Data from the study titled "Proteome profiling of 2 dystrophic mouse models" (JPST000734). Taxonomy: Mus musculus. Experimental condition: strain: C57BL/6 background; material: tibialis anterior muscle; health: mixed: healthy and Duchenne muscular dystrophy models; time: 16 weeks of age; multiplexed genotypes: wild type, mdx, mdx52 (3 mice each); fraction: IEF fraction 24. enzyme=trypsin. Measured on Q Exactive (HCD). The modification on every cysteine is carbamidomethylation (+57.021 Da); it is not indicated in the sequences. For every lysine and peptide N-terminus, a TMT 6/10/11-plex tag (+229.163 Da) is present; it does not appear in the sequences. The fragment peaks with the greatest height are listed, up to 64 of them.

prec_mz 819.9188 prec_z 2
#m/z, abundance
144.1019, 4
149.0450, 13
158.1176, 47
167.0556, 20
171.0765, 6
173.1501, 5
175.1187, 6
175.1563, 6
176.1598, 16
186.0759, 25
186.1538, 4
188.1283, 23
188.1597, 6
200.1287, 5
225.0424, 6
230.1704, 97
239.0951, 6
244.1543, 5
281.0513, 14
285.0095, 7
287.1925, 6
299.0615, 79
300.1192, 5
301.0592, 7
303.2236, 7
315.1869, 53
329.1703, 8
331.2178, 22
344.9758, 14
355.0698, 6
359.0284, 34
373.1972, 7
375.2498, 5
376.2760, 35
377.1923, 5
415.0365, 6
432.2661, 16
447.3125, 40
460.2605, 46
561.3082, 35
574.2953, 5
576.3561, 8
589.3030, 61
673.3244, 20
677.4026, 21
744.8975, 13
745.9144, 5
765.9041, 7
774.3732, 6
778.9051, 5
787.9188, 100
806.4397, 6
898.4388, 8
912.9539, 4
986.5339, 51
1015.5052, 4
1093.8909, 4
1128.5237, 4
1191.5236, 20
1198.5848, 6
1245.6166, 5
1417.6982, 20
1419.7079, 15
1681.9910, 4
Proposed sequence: TEEPM(+15.99)ETEAK
Reliability: 0.99
Mods: oxidation on M5
Elemental formula: C63[13C]8H117N13[15N]2O26S
Theoretical neutral mass: 1637.8224 Da
Explained intensity: 48%
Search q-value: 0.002
Measured neutral mass: 1637.823 Da
Residues whose order the peaks leave open: P4-M5
Assignments: y1+ 376.2760, y2+ 447.3125, y3+ 576.3561, y4+ 677.4026, y5+ 806.4397, b1+ 331.2178, b2+ 460.2605, b3+ 589.3030, y7-CH4SO+ 986.5339, b6-CH4SO+ 898.4388, b8-CH4SO+ 1128.5237, a1+ 303.2236, a2+ 432.2661, a3+ 561.3082, p-CH4SO++ 787.9188, intact tag 230.1704